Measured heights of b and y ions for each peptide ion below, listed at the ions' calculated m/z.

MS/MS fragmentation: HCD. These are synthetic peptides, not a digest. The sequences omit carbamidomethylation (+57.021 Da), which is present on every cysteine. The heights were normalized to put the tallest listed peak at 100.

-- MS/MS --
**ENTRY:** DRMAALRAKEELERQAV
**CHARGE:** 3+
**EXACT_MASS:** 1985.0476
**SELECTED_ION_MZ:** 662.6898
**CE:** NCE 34
| ProductMz | intensity | label |
| ---: | ---: | ---: |
| 118.086 | 30 | y1 |
| 189.123 | 20 | y2 |
| 272.135 | 40 | b2 |
| 407.721 | 70 | b7++ |
| 473.283 | 40 | y4 |
| 507.287 | 30 | b9++ |
| 545.250 | 30 | b5 |
| 551.299 | 10 | y9++ |
| 571.809 | 30 | b10++ |
| 602.326 | 20 | y5 |
| 636.330 | 60 | b11++ |
| 658.334 | 30 | b6 |
| 664.868 | 10 | y11++ |
| 692.872 | 20 | b12++ |
| 715.410 | 40 | y6 |
| 721.410 | 10 | y12++ |
| 756.928 | 50 | y13++ |
| 757.393 | 80 | b13++ |
| 792.447 | 80 | y14++ |
| 814.435 | 20 | b7 |
| 835.444 | 20 | b14++ |
| 844.452 | 40 | y7 |
| 857.967 | 100 | y15++ |
| 973.495 | 30 | y8 |
| 1101.590 | 10 | y9 |
| 1172.627 | 20 | y10 |

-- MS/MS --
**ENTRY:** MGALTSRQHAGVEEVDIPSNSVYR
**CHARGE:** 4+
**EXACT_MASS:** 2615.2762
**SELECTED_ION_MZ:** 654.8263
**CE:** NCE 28
| ProductMz | intensity | label |
| ---: | ---: | ---: |
| 175.119 | 2 | y1 |
| 260.106 | 2 | b3 |
| 338.182 | 2 | y2 |
| 411.709 | 41 | y7++ |
| 437.251 | 1 | y3 |
| 468.251 | 1 | y8++ |
| 489.905 | 1 | b14+++ |
| 524.283 | 4 | y4 |
| 527.267 | 2 | b10++ |
| 555.777 | 2 | b11++ |
| 561.270 | 3 | b6 |
| 605.311 | 6 | b12++ |
| 638.326 | 8 | y5 |
| 669.833 | 8 | b13++ |
| 725.358 | 17 | y6 |
| 727.352 | 2 | b21+++ |
| 734.354 | 20 | b14++ |
| 783.888 | 8 | b15++ |
| 822.410 | 53 | y7 |
| 841.402 | 100 | b16++ |
| 845.430 | 1 | b8 |
| 897.944 | 12 | b17++ |
| 935.495 | 1 | y8 |
| 982.489 | 3 | b9 |
| 1050.521 | 2 | y9 |
| 1053.526 | 3 | b10 |
| 1209.616 | 1 | b12 |

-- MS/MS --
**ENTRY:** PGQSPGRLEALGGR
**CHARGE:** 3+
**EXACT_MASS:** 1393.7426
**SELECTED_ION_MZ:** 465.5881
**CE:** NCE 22
| ProductMz | intensity | label |
| ---: | ---: | ---: |
| 155.081 | 10 | b2 |
| 283.140 | 15 | b3 |
| 289.162 | 3 | y3 |
| 340.677 | 1 | b7++ |
| 370.172 | 9 | b4 |
| 402.246 | 3 | y4 |
| 461.741 | 6 | b9++ |
| 464.770 | 3 | y9++ |
| 473.283 | 5 | y5 |
| 497.259 | 2 | b10++ |
| 513.296 | 51 | y10++ |
| 553.801 | 2 | b11++ |
| 556.812 | 60 | y11++ |
| 602.326 | 2 | y6 |
| 620.841 | 44 | y12++ |
| 649.352 | 100 | y13++ |
| 715.410 | 1 | y7 |

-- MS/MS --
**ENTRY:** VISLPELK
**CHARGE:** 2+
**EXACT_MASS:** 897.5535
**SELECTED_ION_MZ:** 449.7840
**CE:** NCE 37
| ProductMz | intensity | label |
| ---: | ---: | ---: |
| 147.113 | 11 | y1 |
| 213.160 | 13 | b2 |
| 260.197 | 53 | y2 |
| 300.192 | 3 | b3 |
| 389.239 | 6 | y3 |
| 486.292 | 100 | y4 |
| 599.376 | 6 | y5 |
| 686.408 | 28 | y6 |
| 799.492 | 4 | y7 |

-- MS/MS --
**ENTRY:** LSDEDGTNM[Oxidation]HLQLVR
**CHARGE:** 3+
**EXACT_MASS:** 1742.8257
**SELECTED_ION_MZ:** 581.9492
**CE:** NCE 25
| ProductMz | intensity | label |
| ---: | ---: | ---: |
| 175.119 | 6 | y1 |
| 201.123 | 22 | b2 |
| 274.187 | 2 | y2 |
| 316.150 | 5 | b3 |
| 387.271 | 3 | y3 |
| 445.193 | 3 | b4 |
| 513.779 | 5 | y8++ |
| 515.330 | 5 | y4 |
| 560.220 | 3 | b5 |
| 564.303 | 4 | y9++ |
| 592.814 | 28 | y10++ |
| 628.414 | 2 | y5 |
| 650.327 | 35 | y11++ |
| 714.849 | 22 | y12++ |
| 765.473 | 3 | y6 |
| 772.362 | 100 | y13++ |
| 815.878 | 96 | y14++ |
| 912.508 | 1 | y7 |
| 1026.551 | 2 | y8 |

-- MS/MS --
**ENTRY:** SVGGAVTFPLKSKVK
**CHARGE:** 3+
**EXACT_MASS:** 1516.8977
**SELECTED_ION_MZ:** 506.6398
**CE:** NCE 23
| ProductMz | intensity | label |
| ---: | ---: | ---: |
| 187.108 | 27 | b2 |
| 244.129 | 2 | b3 |
| 524.332 | 2 | y9++ |
| 573.866 | 4 | y10++ |
| 609.384 | 2 | y11++ |
| 637.895 | 5 | y12++ |
| 666.406 | 100 | y13++ |

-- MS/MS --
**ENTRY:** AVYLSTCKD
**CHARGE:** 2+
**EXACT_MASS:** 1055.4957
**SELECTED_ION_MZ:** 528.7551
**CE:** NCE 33
| ProductMz | intensity | label |
| ---: | ---: | ---: |
| 134.045 | 1 | y1 |
| 171.113 | 43 | b2 |
| 262.140 | 32 | y2 |
| 334.176 | 26 | b3 |
| 422.170 | 40 | y3 |
| 443.702 | 2 | y7++ |
| 523.218 | 26 | y4 |
| 610.250 | 100 | y5 |
| 723.334 | 54 | y6 |
| 886.398 | 68 | y7 |
| 985.466 | 3 | y8 |

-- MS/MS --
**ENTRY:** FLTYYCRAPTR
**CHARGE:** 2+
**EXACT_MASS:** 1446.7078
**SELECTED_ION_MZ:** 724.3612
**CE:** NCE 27
| ProductMz | intensity | label |
| ---: | ---: | ---: |
| 175.119 | 100 | y1 |
| 261.160 | 83 | b2 |
| 276.167 | 7 | y2 |
| 362.207 | 55 | b3 |
| 373.219 | 54 | y3 |
| 444.257 | 49 | y4 |
| 462.229 | 10 | y7++ |
| 543.761 | 26 | y8++ |
| 594.285 | 35 | y9++ |
| 650.827 | 20 | y10++ |
| 688.334 | 8 | b5 |
| 923.452 | 12 | y7 |
| 1004.466 | 33 | b7 |
| 1075.503 | 37 | b8 |
| 1187.563 | 9 | y9 |
| 1273.603 | 66 | b10 |

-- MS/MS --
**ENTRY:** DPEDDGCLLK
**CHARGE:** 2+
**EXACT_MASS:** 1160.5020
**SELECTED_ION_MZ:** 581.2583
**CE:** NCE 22
| ProductMz | intensity | label |
| ---: | ---: | ---: |
| 147.113 | 30 | y1 |
| 213.087 | 37 | b2 |
| 260.197 | 15 | y2 |
| 342.130 | 37 | b3 |
| 373.281 | 8 | y3 |
| 457.157 | 21 | b4 |
| 475.218 | 11 | y8++ |
| 523.745 | 100 | y9++ |
| 533.312 | 4 | y4 |
| 590.333 | 26 | y5 |
| 629.205 | 2 | b6 |
| 705.360 | 34 | y6 |
| 789.236 | 4 | b7 |
| 820.387 | 79 | y7 |
| 902.320 | 11 | b8 |
| 949.430 | 56 | y8 |
| 1015.404 | 20 | b9 |

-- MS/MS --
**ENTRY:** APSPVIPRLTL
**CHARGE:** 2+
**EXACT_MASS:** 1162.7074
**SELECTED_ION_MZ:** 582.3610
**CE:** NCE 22
| ProductMz | intensity | label |
| ---: | ---: | ---: |
| 169.097 | 25 | b2 |
| 256.129 | 50 | b3 |
| 454.800 | 100 | y8++ |
| 498.316 | 75 | y9++ |
| 546.842 | 62 | y10++ |
| 565.334 | 25 | b6 |
| 599.388 | 62 | y5 |
| 712.472 | 12 | y6 |
| 908.593 | 50 | y8 |
| 995.625 | 38 | y9 |

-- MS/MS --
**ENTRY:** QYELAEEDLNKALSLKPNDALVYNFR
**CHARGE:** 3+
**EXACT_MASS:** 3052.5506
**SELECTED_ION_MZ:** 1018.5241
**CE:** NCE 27
| ProductMz | intensity | label |
| ---: | ---: | ---: |
| 175.119 | 3 | y1 |
| 292.129 | 21 | b2 |
| 322.187 | 2 | y2 |
| 421.172 | 28 | b3 |
| 436.230 | 2 | y3 |
| 534.256 | 9 | b4 |
| 599.294 | 6 | y4 |
| 604.807 | 14 | y10++ |
| 605.293 | 9 | b5 |
| 668.854 | 16 | y11++ |
| 698.362 | 6 | y5 |
| 702.836 | 2 | b12++ |
| 734.336 | 5 | b6 |
| 768.912 | 7 | y13++ |
| 802.894 | 3 | b14++ |
| 811.446 | 7 | y6 |
| 825.454 | 2 | y14++ |
| 859.436 | 2 | b15++ |
| 860.973 | 6 | y15++ |
| 882.483 | 17 | y7 |
| 925.020 | 7 | y16++ |
| 978.405 | 2 | b8 |
| 982.042 | 6 | y17++ |
| 997.510 | 6 | y8 |
| 1038.584 | 7 | y18++ |
| 1086.545 | 2 | b19++ |
| 1096.097 | 10 | y19++ |
| 1111.553 | 5 | y9 |
| 1160.618 | 23 | y20++ |
| 1205.532 | 2 | b10 |
| 1208.606 | 100 | y10 |
| 1225.140 | 34 | y21++ |
| 1260.658 | 41 | y22++ |
| 1309.671 | 2 | b23++ |
| 1317.200 | 22 | y23++ |
| 1336.701 | 10 | y11 |
| 1381.722 | 24 | y24++ |
| 1463.253 | 3 | y25++ |
| 1517.748 | 3 | b13 |
| 1536.817 | 6 | y13 |
| 1649.901 | 3 | y14 |
| 1717.864 | 2 | b15 |
| 1720.938 | 4 | y15 |

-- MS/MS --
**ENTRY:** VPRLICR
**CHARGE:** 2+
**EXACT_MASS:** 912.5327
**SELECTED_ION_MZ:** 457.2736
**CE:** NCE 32
| ProductMz | intensity | label |
| ---: | ---: | ---: |
| 175.119 | 100 | y1 |
| 197.128 | 11 | b2 |
| 335.150 | 13 | y2 |
| 353.230 | 22 | b3 |
| 359.213 | 37 | y5++ |
| 370.218 | 4 | b6++ |
| 407.739 | 100 | y6++ |
| 466.314 | 9 | b4 |
| 561.318 | 78 | y4 |
| 579.398 | 30 | b5 |
| 739.428 | 26 | b6 |